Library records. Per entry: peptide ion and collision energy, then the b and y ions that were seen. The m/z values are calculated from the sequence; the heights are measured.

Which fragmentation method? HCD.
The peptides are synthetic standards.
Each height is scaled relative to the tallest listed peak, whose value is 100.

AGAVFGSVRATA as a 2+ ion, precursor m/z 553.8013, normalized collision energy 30
[191.103,2] y2
[200.103,28] b3
[299.171,17] b4
[404.719,9] y8++
[418.241,10] y4
[446.240,4] b5
[517.309,4] y5
[604.341,9] y6
[661.363,48] y7
[808.431,100] y8
[907.500,3] y9
[916.500,2] b10

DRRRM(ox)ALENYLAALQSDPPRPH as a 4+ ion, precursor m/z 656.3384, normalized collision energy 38
[137.082,1] y3+++
[156.077,24] y1
[253.130,12] y2
[253.645,2] y4++
[302.172,20] y5++
[386.865,3] b9+++
[409.231,3] y3
[441.219,6] b10+++
[478.914,4] b11+++
[502.593,2] b12+++
[506.283,19] y4
[579.793,10] b9++
[603.336,100] y5
[631.327,1] y17+++
[661.325,17] b10++
[717.867,6] b11++
[718.363,7] y6
[731.373,3] b5
[732.372,1] y19+++
[753.386,8] b12++
[788.904,8] b13++
[789.905,3] y14++
[805.395,8] y7
[836.440,1] y21+++
[845.446,1] b14++
[933.454,5] y8

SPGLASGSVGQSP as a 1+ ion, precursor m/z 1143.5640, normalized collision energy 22
[388.183,1] y4
[426.235,4] b5
[487.251,3] y5
[513.267,4] b6
[570.288,5] b7
[574.283,2] y6
[631.305,6] y7
[657.320,11] b8
[718.337,13] y8
[756.389,36] b9
[789.374,8] y9
[813.410,9] b10
[902.458,1] y10
[941.469,50] b11
[959.479,16] y11
[1028.501,100] b12
[1056.532,3] y12

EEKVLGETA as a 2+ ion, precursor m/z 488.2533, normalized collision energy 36
[191.103,100] y2
[259.092,5] b2
[387.187,7] b3
[486.256,15] b4
[490.251,1] y5
[599.340,5] b5
[656.361,4] b6
[717.414,4] y7
[785.404,5] b7

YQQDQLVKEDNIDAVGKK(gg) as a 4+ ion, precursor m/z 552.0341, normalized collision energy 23
[261.156,6] y1
[273.174,12] y4++
[292.129,15] b2
[308.692,9] y5++
[366.206,8] y6++
[389.251,9] y2
[446.272,78] y3
[545.341,36] y4
[616.378,42] y5
[624.299,13] b10++
[638.669,10] y16+++
[663.273,7] b5
[681.320,100] b11++
[731.405,49] y6
[737.862,11] b12++
[776.357,9] b6
[795.376,41] b13++
[830.894,23] b14++
[875.426,10] b7

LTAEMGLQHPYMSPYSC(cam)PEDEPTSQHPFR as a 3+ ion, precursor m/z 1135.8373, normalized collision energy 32
[175.119,15] y1
[215.139,12] b2
[286.176,3] b3
[322.187,6] y2
[415.219,12] b4
[419.240,75] y3
[485.249,24] y8++
[546.259,3] b5
[556.299,29] y4
[603.281,5] b6
[607.283,6] y10++
[621.303,2] b11++
[671.805,4] y11++
[684.358,8] y5
[716.365,6] b7
[720.331,46] y12++
[771.390,15] y6
[778.865,2] b14++
[800.346,14] y13++
[843.862,5] y14++
[844.423,7] b8
[872.437,8] y7
[969.490,100] y8
[973.921,15] y16++
[981.482,28] b9
[1017.437,7] y17++
[1098.533,36] y9
[1213.560,43] y10
[1241.598,5] b11
[1281.544,4] y21++
[1342.602,10] y11
[1372.639,11] b12
[1430.626,5] y24++
[1439.655,70] y12
[1459.671,12] b13
[1496.147,5] y25++
[1599.686,7] y13
[1686.718,7] y14
[1719.787,5] b15
[1806.819,3] b16
[1946.834,2] y16
[1966.850,3] b17

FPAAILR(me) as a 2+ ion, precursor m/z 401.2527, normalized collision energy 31
[189.135,12] y1
[245.128,8] b2
[302.219,6] y2
[316.166,2] b3
[327.719,61] y6++
[415.303,12] y3
[486.340,56] y4
[557.377,100] y5
[654.430,27] y6

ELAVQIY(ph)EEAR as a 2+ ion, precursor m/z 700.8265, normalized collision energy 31
[175.119,20] y1
[243.134,63] b2
[246.156,19] y2
[314.171,63] b3
[375.199,9] y3
[413.239,9] b4
[494.710,12] y7++
[504.241,10] y4
[541.298,3] b5
[544.245,8] y8++
[747.271,84] y5
[860.355,100] y6
[988.414,23] y7
[1087.482,54] y8
[1158.519,42] y9

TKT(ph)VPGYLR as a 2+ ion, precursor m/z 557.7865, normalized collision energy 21
[175.119,5] y1
[230.150,48] b2
[288.203,2] y2
[411.164,8] b3
[507.263,8] y8++
[508.288,10] y4
[510.232,9] b4
[605.341,100] y5
[704.409,25] y6
[885.423,26] y7

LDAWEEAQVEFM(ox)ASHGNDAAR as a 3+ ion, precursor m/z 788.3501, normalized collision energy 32
[175.119,20] y1
[229.118,73] b2
[300.155,100] b3
[317.193,23] y3
[432.220,5] y4
[486.235,16] b4
[523.228,5] y10++
[546.263,4] y5
[596.762,20] y11++
[603.284,33] y6
[615.277,15] b5
[661.283,23] y12++
[710.817,41] y13++
[740.343,34] y7
[774.847,24] y14++
[810.365,44] y15++
[827.375,43] y8
[874.886,42] y16++
[898.413,45] y9
[939.408,55] y17++
[1032.447,18] y18++
[1045.448,17] y10
[1067.966,11] y19++
[1192.516,23] y11
[1321.559,26] y12
[1420.627,7] y13

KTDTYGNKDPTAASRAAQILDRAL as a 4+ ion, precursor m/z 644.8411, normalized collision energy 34
[132.102,2] y1
[230.150,3] b2
[345.177,4] b3
[359.240,12] y3
[474.267,3] y4
[512.241,17] b9++
[518.630,12] y15+++
[587.351,5] y5
[607.354,4] y11++
[609.288,2] b5
[642.873,12] y12++
[656.692,1] y19+++
[666.309,2] b6
[678.391,28] y13++
[700.435,3] y6
[711.047,2] y20+++
[728.915,27] y14++
[744.729,3] y21+++
[777.442,100] y15++
[780.352,3] b7
[783.072,4] y22+++
[816.754,6] y23+++
[828.494,1] y7
[834.955,13] y16++
[899.003,2] y17++
[899.531,2] y8
[908.447,2] b8
[956.024,1] y18++
[970.568,2] y9
[984.535,3] y19++
[1023.474,3] b9

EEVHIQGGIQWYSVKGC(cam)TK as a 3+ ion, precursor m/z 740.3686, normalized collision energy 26
[147.113,21] y1
[248.160,17] y2
[259.092,21] b2
[358.161,8] b3
[390.208,12] y7++
[465.213,42] y4
[471.739,38] y8++
[482.248,8] b9++
[495.220,46] b4
[546.278,21] b10++
[564.779,33] y9++
[593.308,38] y5
[608.304,38] b5
[628.808,25] y10++
[639.317,29] b11++
[692.376,21] y6
[713.861,4] y12++
[736.362,21] b6
[742.372,58] y13++
[779.408,100] y7
[806.401,79] y14++
[850.405,29] b8
[862.943,92] y15++
[906.457,12] b16++
[931.473,58] y16++
[942.471,75] y8
[963.489,46] b9
[981.007,17] y17++
[1036.997,12] b18++
[1091.548,79] b10
[1128.551,71] y9
[1256.609,8] y10
[1277.627,17] b11
[1611.795,4] y14